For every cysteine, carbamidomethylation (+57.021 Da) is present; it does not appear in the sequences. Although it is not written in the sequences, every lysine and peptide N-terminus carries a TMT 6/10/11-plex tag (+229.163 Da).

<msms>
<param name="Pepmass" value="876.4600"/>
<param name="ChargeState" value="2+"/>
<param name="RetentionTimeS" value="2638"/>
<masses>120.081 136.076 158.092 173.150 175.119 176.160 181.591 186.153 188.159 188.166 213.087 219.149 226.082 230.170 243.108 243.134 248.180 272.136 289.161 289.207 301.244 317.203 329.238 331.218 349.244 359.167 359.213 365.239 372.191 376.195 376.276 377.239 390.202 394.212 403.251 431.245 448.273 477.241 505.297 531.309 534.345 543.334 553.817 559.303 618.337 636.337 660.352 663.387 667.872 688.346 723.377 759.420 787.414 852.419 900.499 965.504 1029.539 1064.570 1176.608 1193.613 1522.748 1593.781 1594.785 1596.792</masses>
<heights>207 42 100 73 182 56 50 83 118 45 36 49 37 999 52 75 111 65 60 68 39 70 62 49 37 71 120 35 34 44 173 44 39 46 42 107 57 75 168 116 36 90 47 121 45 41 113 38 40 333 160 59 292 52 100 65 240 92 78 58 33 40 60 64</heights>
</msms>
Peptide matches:
* SNQEVLEFVTSGGR: secure, 99%
PTMs: only the fixed ones | Mass error: +0.1 ppm | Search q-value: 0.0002 | Source protein: Tyrosine-protein kinase receptor (Alk, F1LRZ0) | Organism: Rattus norvegicus | Precursor neutral mass: 1750.905 Da | Stretches of unproven order: none
Identified fragments:
y1	175.119
y3	289.161
y4	376.195
y5	477.241
y7	723.377
y8	852.419
y9	965.504
y10	1064.570
y11	1193.613
b1	317.203
b2	431.245
b3	559.303
b4	688.346
b5	787.414
b6	900.499
b7	1029.539
b8	1176.608
y1-NH3	158.092
y3-NH3	272.136
y4-NH3	359.167
a1	289.207
a2	403.251
a3	531.309
a4	660.352
a5	759.420
int NQ	243.108
int LE	243.134
int LEF-H2O	372.191
int LEF	390.202
F immonium	120.081
cleaved tag	230.170

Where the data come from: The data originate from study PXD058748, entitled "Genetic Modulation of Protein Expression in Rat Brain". Sample origin: Rattus norvegicus. Sample details: material: whole brain. For digestion, trypsin was used. Run on Orbitrap Fusion, fragmented with HCD.